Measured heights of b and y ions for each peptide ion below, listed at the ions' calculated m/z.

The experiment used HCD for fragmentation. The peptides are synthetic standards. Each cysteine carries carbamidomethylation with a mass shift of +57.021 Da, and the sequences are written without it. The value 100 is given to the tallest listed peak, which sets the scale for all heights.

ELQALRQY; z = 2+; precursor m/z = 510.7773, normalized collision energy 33
182.0812 -> 10 (y1+) | 243.1339 -> 8 (b2+) | 310.1397 -> 4 (y2+) | 371.1925 -> 6 (b3+) | 389.7140 -> 2 (y6++) | 442.2296 -> 2 (b4+) | 446.2560 -> 1 (y7++) | 466.2408 -> 40 (y3+)
579.3250 -> 46 (y4+) | 650.3621 -> 100 (y5+) | 711.4148 -> 5 (b6+) | 778.4206 -> 67 (y6+) | 839.4734 -> 2 (b7+) | 891.5047 -> 3 (y7+)

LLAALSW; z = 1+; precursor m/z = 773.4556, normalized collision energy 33
205.0972 -> 18 (y1+) | 227.1754 -> 43 (b2+) | 292.1292 -> 42 (y2+) | 298.2125 -> 97 (b3+) | 369.2496 -> 100 (b4+) | 405.2133 -> 7 (y3+) | 482.3337 -> 11 (b5+) | 547.2875 -> 4 (y5+)
569.3657 -> 4 (b6+)

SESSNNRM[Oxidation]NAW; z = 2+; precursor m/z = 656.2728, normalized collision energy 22
205.0972 -> 24 (y1+) | 217.0819 -> 17 (b2+) | 276.1343 -> 12 (y2+) | 304.1139 -> 7 (b3+) | 504.7194 -> 2 (y8++) | 518.7093 -> 12 (b9++) | 537.2126 -> 7 (y4+) | 548.2355 -> 29 (y9++)
554.2278 -> 100 (b10++) | 693.3137 -> 5 (y5+) | 775.3329 -> 5 (b7+) | 807.3566 -> 7 (y6+) | 921.3995 -> 7 (y7+) | 922.3683 -> 7 (b8+) | 1008.4316 -> 7 (y8+) | 1036.4113 -> 12 (b9+)
1095.4636 -> 20 (y9+) | 1107.4484 -> 27 (b10+)

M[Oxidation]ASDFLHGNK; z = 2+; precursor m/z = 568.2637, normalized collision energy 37
147.1128 -> 24 (y1+) | 219.0798 -> 58 (b2+) | 261.1557 -> 26 (y2+) | 284.6637 -> 1 (y5++) | 306.1118 -> 7 (b3+) | 318.1772 -> 73 (y3+) | 358.1979 -> 4 (y6++) | 415.7114 -> 3 (y7++)
455.2361 -> 100 (y4+) | 459.2274 -> 5 (y8++) | 494.7460 -> 3 (y9++) | 568.2072 -> 3 (b5+) | 568.3202 -> 31 (y5+) | 681.2913 -> 7 (b6+) | 715.3886 -> 33 (y6+) | 830.4155 -> 27 (y7+)
917.4476 -> 56 (y8+) | 988.4847 -> 22 (y9+)

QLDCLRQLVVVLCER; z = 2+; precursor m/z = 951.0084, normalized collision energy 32
175.1190 -> 27 (y1+) | 242.1499 -> 2 (b2+) | 304.1616 -> 6 (y2+) | 357.1768 -> 2 (b3+) | 464.1922 -> 4 (y3+) | 514.2713 -> 3 (b8++) | 563.8055 -> 7 (b9++) | 577.2762 -> 7 (y4+)
613.3397 -> 8 (b10++) | 662.8739 -> 2 (b11++) | 676.3447 -> 11 (y5+) | 772.9236 -> 100 (y12++) | 775.4131 -> 10 (y6+) | 786.3927 -> 4 (b6+) | 830.4371 -> 9 (y13++) | 874.4815 -> 10 (y7+)
886.9791 -> 3 (y14++) | 987.5656 -> 12 (y8+) | 1115.6241 -> 13 (y9+) | 1126.6038 -> 3 (b9+) | 1225.6721 -> 10 (b10+) | 1324.7406 -> 8 (b11+) | 1437.8246 -> 6 (b12+) | 1726.8978 -> 3 (b14+)

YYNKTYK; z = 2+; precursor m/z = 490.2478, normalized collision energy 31
147.1128 -> 33 (y1+) | 310.1761 -> 13 (y2+) | 327.1339 -> 16 (b2+) | 408.7162 -> 18 (y6++) | 411.2238 -> 26 (y3+) | 441.1768 -> 5 (b3+) | 539.3188 -> 13 (y4+) | 569.2719 -> 4 (b4+)
653.3617 -> 100 (y5+) | 670.3195 -> 14 (b5+) | 816.4250 -> 75 (y6+) | 833.3828 -> 5 (b6+)

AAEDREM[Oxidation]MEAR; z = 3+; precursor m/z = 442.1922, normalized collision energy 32
143.0815 -> 34 (b2+) | 175.1190 -> 21 (y1+) | 246.1561 -> 54 (y2+) | 375.1987 -> 12 (y3+) | 469.7128 -> 15 (y7++) | 527.2263 -> 36 (y8++) | 591.7476 -> 100 (y9++) | 627.2661 -> 58 (y10++)
653.2745 -> 4 (y5+) | 672.2947 -> 3 (b6+) | 782.3171 -> 3 (y6+)

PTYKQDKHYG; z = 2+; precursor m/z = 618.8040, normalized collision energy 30
199.1077 -> 38 (b2+) | 239.1026 -> 41 (y2+) | 362.1711 -> 16 (b3+) | 376.1616 -> 63 (y3+) | 490.2660 -> 15 (b4+) | 499.7563 -> 58 (b8++) | 504.2565 -> 39 (y4+) | 519.7538 -> 48 (y8++)
570.2776 -> 45 (y9++) | 581.2880 -> 100 (b9++) | 618.3246 -> 68 (b5+) | 733.3515 -> 53 (b6+) | 747.3420 -> 20 (y6+) | 861.4465 -> 40 (b7+) | 875.4370 -> 41 (y7+) | 1038.5004 -> 35 (y8+)

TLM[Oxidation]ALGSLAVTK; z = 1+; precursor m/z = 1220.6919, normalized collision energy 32
248.1605 -> 22 (y2+) | 347.2289 -> 18 (y3+) | 362.1744 -> 42 (b3+) | 418.2660 -> 75 (y4+) | 433.2115 -> 94 (b4+) | 531.3501 -> 45 (y5+) | 546.2956 -> 39 (b5+) | 603.3171 -> 15 (b6+)
618.3821 -> 48 (y6+) | 675.4036 -> 100 (y7+) | 690.3491 -> 41 (b7+) | 788.4876 -> 41 (y8+) | 803.4332 -> 30 (b8+) | 859.5247 -> 23 (y9+) | 874.4703 -> 57 (b9+) | 973.5387 -> 16 (b10+)

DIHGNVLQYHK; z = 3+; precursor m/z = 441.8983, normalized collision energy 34
147.1128 -> 22 (y1+) | 224.1212 -> 1 (y3++) | 229.1183 -> 3 (b2+) | 269.1244 -> 2 (b5++) | 284.1717 -> 63 (y2+) | 288.1505 -> 2 (y4++) | 318.6586 -> 3 (b6++) | 344.6925 -> 7 (y5++)
366.1772 -> 29 (b3+) | 394.2267 -> 2 (y6++) | 423.1987 -> 18 (b4+) | 447.2350 -> 32 (y3+) | 479.7589 -> 6 (y8++) | 537.2416 -> 100 (b5+) | 548.2883 -> 21 (y9++) | 575.2936 -> 45 (y4+)
636.3100 -> 83 (b6+) | 688.3777 -> 24 (y5+) | 749.3940 -> 5 (b7+) | 787.4461 -> 2 (y6+) | 877.4526 -> 2 (b8+) | 958.5105 -> 3 (y8+)

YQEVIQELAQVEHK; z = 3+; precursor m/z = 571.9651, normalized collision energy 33
147.1128 -> 12 (y1+) | 284.1717 -> 45 (y2+) | 292.1292 -> 64 (b2+) | 320.6743 -> 3 (y5++) | 356.1928 -> 10 (y6++) | 412.7349 -> 7 (y7++) | 413.2143 -> 21 (y3+) | 421.1718 -> 35 (b3+)
477.2562 -> 2 (y8++) | 512.2827 -> 33 (y4+) | 520.2402 -> 35 (b4+) | 541.2855 -> 15 (y9++) | 597.8275 -> 26 (y10++) | 633.3243 -> 18 (b5+) | 640.3413 -> 37 (y5+) | 647.3617 -> 9 (y11++)
711.3784 -> 100 (y6+) | 711.8830 -> 23 (y12++) | 761.3828 -> 8 (b6+) | 775.9123 -> 4 (y13++) | 824.4625 -> 49 (y7+) | 890.4254 -> 18 (b7+) | 953.5051 -> 50 (y8+) | 1003.5095 -> 2 (b8+)
1081.5636 -> 25 (y9+) | 1194.6477 -> 13 (y10+) | 1293.7162 -> 2 (y11+)